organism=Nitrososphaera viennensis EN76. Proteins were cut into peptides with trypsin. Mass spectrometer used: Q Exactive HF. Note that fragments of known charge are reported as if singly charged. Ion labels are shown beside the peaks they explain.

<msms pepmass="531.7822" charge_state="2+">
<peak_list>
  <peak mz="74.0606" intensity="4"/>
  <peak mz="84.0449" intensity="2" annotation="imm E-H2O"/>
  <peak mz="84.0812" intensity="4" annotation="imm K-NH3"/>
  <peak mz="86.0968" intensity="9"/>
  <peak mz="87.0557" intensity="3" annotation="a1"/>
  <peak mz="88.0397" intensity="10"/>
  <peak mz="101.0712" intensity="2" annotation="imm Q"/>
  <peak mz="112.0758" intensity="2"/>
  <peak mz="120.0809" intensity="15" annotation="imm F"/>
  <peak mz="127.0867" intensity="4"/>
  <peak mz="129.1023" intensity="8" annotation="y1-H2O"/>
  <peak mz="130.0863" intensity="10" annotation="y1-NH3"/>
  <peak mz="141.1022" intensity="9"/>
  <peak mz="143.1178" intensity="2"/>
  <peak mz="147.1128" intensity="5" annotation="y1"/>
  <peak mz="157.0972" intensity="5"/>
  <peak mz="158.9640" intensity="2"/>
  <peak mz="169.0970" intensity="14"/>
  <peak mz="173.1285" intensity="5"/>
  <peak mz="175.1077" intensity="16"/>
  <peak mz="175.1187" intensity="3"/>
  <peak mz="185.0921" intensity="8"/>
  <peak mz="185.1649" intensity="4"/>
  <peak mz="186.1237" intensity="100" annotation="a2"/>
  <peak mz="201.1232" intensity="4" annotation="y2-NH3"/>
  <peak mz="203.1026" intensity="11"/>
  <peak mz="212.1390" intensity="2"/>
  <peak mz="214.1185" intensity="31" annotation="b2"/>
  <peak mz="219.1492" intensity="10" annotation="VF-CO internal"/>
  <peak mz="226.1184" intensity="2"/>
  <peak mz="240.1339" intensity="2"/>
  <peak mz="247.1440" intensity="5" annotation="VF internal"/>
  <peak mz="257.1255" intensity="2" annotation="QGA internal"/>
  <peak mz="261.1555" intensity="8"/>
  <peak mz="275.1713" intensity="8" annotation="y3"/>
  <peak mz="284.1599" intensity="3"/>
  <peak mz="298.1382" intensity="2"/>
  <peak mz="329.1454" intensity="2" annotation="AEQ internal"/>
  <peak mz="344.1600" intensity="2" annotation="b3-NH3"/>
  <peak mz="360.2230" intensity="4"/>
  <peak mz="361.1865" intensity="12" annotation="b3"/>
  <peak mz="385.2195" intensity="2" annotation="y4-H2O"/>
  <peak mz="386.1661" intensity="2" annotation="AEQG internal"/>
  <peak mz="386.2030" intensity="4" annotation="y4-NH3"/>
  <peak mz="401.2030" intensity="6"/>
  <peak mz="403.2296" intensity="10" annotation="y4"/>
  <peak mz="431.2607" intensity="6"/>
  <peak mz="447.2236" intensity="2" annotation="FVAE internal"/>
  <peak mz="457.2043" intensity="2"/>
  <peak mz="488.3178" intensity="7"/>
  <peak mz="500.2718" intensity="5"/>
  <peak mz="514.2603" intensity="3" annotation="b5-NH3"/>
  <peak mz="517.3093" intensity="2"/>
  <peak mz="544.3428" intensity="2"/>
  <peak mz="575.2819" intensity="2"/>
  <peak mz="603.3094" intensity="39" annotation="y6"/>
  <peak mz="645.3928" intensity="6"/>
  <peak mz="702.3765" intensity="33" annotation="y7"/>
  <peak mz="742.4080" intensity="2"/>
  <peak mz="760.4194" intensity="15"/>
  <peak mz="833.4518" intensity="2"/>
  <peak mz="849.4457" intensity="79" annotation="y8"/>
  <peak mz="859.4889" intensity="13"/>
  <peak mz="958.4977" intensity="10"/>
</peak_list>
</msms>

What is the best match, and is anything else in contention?
NVFVAEQGAK (almost certain, 99%)

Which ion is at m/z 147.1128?
m/z 147.1128 is y1: the last residue (K), charge 1+.